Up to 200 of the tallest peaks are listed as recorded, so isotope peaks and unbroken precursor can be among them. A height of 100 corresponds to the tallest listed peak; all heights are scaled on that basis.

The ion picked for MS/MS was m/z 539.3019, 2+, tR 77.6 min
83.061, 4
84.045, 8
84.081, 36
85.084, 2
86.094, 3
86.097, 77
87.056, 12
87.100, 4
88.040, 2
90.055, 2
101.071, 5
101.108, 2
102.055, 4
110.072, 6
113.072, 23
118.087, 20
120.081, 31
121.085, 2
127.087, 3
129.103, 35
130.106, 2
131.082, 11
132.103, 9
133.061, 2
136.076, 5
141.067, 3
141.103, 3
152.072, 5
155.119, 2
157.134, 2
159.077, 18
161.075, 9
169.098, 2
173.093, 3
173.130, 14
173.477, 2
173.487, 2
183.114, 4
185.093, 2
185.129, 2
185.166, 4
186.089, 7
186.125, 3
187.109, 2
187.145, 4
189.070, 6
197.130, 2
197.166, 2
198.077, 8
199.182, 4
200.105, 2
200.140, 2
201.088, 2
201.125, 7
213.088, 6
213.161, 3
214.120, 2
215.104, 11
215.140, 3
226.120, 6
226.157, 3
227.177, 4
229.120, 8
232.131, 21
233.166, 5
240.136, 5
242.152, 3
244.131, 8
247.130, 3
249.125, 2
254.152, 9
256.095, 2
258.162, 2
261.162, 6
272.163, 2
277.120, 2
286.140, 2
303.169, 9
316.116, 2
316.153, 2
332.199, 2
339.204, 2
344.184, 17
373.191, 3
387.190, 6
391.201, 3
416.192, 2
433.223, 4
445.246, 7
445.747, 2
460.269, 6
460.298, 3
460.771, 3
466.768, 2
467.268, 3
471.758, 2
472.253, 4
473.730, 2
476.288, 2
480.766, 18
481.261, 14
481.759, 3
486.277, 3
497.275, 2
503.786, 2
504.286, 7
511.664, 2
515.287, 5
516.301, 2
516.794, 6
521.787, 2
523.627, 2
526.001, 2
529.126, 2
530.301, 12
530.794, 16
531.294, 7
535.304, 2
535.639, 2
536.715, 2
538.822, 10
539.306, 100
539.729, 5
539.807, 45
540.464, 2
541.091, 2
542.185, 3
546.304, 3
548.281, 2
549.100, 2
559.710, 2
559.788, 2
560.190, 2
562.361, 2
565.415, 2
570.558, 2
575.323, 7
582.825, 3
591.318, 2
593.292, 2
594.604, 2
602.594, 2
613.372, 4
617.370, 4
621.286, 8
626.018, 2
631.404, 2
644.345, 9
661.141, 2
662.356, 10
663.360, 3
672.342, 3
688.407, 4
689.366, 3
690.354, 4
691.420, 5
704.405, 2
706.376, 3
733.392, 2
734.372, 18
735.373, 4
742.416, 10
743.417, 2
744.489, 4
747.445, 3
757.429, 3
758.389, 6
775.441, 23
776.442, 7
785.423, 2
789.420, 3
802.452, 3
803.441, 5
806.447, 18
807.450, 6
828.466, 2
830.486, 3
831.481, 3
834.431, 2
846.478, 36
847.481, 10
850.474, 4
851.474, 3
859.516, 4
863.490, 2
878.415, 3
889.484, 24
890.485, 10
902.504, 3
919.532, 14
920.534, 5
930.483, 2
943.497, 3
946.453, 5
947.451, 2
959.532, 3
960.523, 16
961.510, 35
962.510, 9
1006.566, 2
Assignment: ASLDKFLANV
Reliability: 0.99
Chemical formula: C49H80N12O15 | Calculated mass: 1076.5866 Da | Precursor error: +2.4 ppm | Explained intensity: 57% | Cleavages seen: 9 of 9 | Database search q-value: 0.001 | Protein's organism: Bos taurus | Order not fixed by the main ion series: none
Matched peaks:
84.081  imm(K-NH3)
85.084  imm(K-NH3) isotope
86.097  imm(L/I)
87.056  imm(N)
87.100  imm(L/I) isotope
88.040  imm(D)
101.108  imm(K)
118.087  y(1)
120.081  imm(F)
121.085  imm(F) isotope
131.082  a(2)
141.067  b(2)-H2O
157.134  internal LA-CO
159.077  b(2)
173.130  internal SL-CO
183.114  internal SL-H2O
185.129  internal LA
186.089  internal AN
201.125  internal SL
214.120  y(2)-H2O
215.104  y(2)-NH3
229.120  internal LD
232.131  y(2)
233.166  internal FL-CO
244.131  internal DK
254.152  b(3)-H2O
261.162  internal FL
272.163  b(3)
286.140  y(3)-NH3
303.169  y(3)
316.153  internal SLD
332.199  internal FLA
387.190  b(4)
391.201  internal DKF
460.269  y(8)++
460.298  internal KFLA
460.771  y(8)++ isotope
471.758  b(9)-H2O++
472.253  b(9)-NH3++
480.766  b(9)++
497.275  b(5)-H2O
503.786  y(9)++
504.286  internal LDKF
515.287  b(5)
530.301  precursor-H2O++
530.794  precursor-NH3++
531.294  precursor-NH3++ isotope
539.306  precursor++
539.807  precursor++ isotope
644.345  b(6)-H2O
662.356  b(6)
663.360  b(6) isotope
691.420  y(6)
747.445  a(7)
757.429  b(7)-H2O
775.441  b(7)
776.442  b(7) isotope
789.420  y(7)-NH3
806.447  y(7)
807.450  y(7) isotope
828.466  b(8)-H2O
846.478  b(8)
847.481  b(8) isotope
902.504  y(8)-NH3
919.532  y(8)
920.534  y(8) isotope
943.497  b(9)-NH3
960.523  b(9)
1006.566  y(9)

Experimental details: Taxon: Homo sapiens. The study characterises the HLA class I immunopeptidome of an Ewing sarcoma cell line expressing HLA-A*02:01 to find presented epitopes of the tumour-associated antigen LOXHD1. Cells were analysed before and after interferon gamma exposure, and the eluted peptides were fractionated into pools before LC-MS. Sample conditions: run type: fraction series; strain: SK-N-MC expressing HLA-A*02:01; material: cells; health: Ewing sarcoma; treatment: interferon gamma; dose: 100 IU/mL; time: 24 h; extract: HLA class I peptides (bb7.2 immunoprecipitation); fraction: 7. The experiment did not involve protease digestion of the sample. Recorded with HCD fragmentation (instrument: Orbitrap Fusion).